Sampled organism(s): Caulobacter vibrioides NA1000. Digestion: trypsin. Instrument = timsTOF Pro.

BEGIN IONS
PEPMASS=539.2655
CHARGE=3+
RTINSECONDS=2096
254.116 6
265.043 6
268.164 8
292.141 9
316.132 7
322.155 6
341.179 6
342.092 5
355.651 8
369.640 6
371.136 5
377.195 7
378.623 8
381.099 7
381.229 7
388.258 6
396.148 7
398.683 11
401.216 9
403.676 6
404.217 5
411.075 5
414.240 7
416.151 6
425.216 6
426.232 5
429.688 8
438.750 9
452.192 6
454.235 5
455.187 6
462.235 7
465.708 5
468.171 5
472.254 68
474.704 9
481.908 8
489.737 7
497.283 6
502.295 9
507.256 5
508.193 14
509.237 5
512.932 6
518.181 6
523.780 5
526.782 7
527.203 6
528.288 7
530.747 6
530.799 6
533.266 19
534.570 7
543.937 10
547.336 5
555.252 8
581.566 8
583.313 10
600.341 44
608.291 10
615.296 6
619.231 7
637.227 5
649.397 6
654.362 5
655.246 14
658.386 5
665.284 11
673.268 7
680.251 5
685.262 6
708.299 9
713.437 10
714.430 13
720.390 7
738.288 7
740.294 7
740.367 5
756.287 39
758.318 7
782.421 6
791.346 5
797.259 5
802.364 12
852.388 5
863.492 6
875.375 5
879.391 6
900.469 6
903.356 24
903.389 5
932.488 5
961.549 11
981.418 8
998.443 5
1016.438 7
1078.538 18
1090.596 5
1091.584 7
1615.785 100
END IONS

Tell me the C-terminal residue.
Residue: arginine (R).

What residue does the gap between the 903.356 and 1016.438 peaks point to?
Peak-to-peak difference 113.082; matches leucine or isoleucine (L/I), residue mass 113.084.

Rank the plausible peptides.
HDSWETFLKAPER (prob. 0.99)

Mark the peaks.
401.22 y3, 472.25 y4, 600.34 y5, 713.44 y6, 961.55 y8, 1090.60 y9, 655.25 b5, 756.29 b6, 903.36 b7, 452.19 b7++, 1016.44 b8, 608.29 b10++, 454.24 y4-H2O, 583.31 y5-NH3, 508.19 b4-H2O, 637.23 b5-H2O, 738.29 b6-H2O, 369.64 b6-H2O++, 998.44 b8-H2O, 533.27 p-H2O+++, 1615.79 p, 426.23 internal-KAPE

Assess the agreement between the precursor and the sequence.
The calculated value is m/z 539.2670, and the resulting error is -2.7 ppm.

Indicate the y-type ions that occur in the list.
y3, y4, y5, y6, y8 and y9.

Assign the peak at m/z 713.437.
For m/z 713.437, the assignment is y6: the last 6 residues (LKAPER), charge 1+.